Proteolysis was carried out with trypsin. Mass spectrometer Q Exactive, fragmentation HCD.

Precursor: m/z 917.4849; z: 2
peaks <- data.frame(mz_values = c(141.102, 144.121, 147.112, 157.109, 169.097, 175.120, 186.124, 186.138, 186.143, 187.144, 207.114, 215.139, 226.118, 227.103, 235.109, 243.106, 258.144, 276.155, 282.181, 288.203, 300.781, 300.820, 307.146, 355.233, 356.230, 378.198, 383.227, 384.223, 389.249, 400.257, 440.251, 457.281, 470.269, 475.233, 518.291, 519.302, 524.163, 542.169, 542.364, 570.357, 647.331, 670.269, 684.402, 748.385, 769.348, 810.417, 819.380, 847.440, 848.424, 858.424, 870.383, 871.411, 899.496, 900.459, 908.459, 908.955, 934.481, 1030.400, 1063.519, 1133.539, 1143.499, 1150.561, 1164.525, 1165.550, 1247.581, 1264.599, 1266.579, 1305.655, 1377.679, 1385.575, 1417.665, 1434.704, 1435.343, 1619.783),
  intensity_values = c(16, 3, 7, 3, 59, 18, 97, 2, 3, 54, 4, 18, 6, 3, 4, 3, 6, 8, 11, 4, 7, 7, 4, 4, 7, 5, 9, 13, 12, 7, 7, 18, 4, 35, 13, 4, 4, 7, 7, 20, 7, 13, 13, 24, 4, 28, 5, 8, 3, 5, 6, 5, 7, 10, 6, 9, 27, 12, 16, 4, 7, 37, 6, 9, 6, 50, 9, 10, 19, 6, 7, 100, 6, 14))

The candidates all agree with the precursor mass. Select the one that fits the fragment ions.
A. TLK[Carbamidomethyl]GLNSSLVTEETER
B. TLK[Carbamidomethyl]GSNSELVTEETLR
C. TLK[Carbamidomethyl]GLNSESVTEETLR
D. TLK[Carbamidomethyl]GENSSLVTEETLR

TLK[Carbamidomethyl]GLNSESVTEETLR, listed as C. The counts of b and y ions that match are 12 for A, 13 for B, 19 for C and 13 for D.

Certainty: probable
Identified fragments:
  157.109 y_1-H2O
  175.120 y_1
  187.144 a_2
  215.139 b_2
  288.203 y_2
  356.230 int. LK[Carbamidomethyl]G
  383.227 b_3-NH3
  389.249 y_3
  400.257 b_3
  440.251 b_4-NH3
  457.281 b_4
  470.269 int. K[Carbamidomethyl]GLN
  518.291 y_4
  542.364 a_5
  570.357 b_5
  647.331 y_5
  684.402 b_6
  748.385 y_6
  810.417 y_14++
  847.440 y_7
  908.459 p-H2O++
  908.955 p-NH3++
  934.481 y_8
  1063.519 y_9
  1133.539 y_10-NH3
  1150.561 y_10
  1247.581 y_11-NH3
  1264.599 y_11
  1377.679 y_12
  1417.665 y_13-NH3
  1434.704 y_13